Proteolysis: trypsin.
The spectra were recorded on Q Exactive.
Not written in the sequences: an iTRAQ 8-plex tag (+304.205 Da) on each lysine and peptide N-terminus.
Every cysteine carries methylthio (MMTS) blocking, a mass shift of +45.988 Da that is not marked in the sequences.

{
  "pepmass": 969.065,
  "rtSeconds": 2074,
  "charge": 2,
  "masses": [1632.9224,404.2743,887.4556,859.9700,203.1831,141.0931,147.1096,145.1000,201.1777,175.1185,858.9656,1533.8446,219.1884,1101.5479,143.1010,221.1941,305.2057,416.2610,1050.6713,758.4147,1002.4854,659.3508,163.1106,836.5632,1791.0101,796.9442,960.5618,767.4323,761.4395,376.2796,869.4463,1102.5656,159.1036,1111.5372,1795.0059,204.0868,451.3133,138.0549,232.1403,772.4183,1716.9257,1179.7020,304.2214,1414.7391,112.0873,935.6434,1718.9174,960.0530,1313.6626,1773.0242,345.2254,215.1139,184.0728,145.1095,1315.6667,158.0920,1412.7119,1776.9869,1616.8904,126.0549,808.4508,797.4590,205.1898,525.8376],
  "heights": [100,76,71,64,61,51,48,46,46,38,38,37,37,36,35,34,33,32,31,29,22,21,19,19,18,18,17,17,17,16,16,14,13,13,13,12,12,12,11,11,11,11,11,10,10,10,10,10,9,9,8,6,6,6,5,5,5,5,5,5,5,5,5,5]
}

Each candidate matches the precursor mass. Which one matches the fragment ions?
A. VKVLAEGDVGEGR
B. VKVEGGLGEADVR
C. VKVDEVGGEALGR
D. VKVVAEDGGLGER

The answer is VKVDEVGGEALGR, option C. Matched b and y ions by option: 8 for A, 7 for B, 17 for C and 7 for D.

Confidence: firm
What each peak is: 112.0873: imm. R-NH3; 158.0920: y1-NH3; 175.1185: y1; 215.1139: y2-NH3; 232.1403: y2; 345.2254: y3; 376.2796: a1; 404.2743: b1; 416.2610: y4; 659.3508: y7; 758.4147: y8; 761.4395: b9²⁺; 767.4323: y12²⁺; 796.9442: b10²⁺; 869.4463: y9-H2O; 887.4556: y9; 935.6434: b3; 960.0530: p-H2O²⁺; 960.5618: p-NH3²⁺; 1002.4854: y10; 1050.6713: b4; 1101.5479: y11; 1179.7020: b5; 1533.8446: y12